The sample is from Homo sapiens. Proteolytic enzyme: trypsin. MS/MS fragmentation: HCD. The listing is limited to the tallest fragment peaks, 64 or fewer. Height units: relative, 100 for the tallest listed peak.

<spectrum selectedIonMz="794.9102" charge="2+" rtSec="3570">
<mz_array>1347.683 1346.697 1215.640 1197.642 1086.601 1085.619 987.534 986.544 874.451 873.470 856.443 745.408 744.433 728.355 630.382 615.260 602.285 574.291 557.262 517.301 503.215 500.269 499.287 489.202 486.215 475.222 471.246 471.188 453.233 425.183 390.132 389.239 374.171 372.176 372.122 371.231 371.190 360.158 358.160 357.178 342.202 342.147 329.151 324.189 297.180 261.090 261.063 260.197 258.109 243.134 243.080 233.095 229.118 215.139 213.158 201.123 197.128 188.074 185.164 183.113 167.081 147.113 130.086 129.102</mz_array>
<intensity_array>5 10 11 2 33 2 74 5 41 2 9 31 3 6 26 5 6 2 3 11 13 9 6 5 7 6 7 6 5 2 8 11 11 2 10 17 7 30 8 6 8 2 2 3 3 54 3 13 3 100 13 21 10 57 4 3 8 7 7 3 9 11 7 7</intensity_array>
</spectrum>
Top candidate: LEMEVLEN[+0.9840]LQELK
Confidence: 0.99
Formula: C69H117N15O25S; Calculated monoisotopic mass: 1587.8066 Da; Precursor mass error: -0.5 ppm; Cleavages seen: 11 of 12; From protein: Splicing factor YJU2 (YJU2, Q9BW85); Protein positions: 146-158; Residues the ladder does not order: L1-E2
Annotated peaks:
129.10 y(1)-18
130.09 y(1)-17
147.11 y(1)
185.16 internal VL-28
201.12 internal EV-28
213.16 internal VL
215.14 a(2)
229.12 internal EV
233.10 internal EM-28
243.08 internal EM-18
243.13 b(2)
258.11 internal QE
260.20 y(2)
261.09 internal EM
324.19 internal EVL-18
342.15 internal MEV-18
342.20 internal EVL
357.18 internal N[+0.9840]LQ
358.16 internal LEN[+0.9840]
360.16 internal MEV
371.19 internal LQE
371.23 y(3)-18
372.12 internal EME-18
374.17 b(3)
389.24 y(3)
390.13 internal EME
471.25 internal EVLE
475.22 a(4)
486.22 internal EN[+0.9840]LQ
489.20 internal EMEV
499.29 y(4)-18
500.27 y(4)-17
503.22 b(4)
517.30 y(4)
574.29 a(5)
602.29 b(5)
630.38 y(5)
745.41 y(6)
856.44 y(7)-18
874.45 y(7)
987.53 y(8)
1086.60 y(9)
1197.64 y(10)-18
1215.64 y(10)
1346.70 y(11)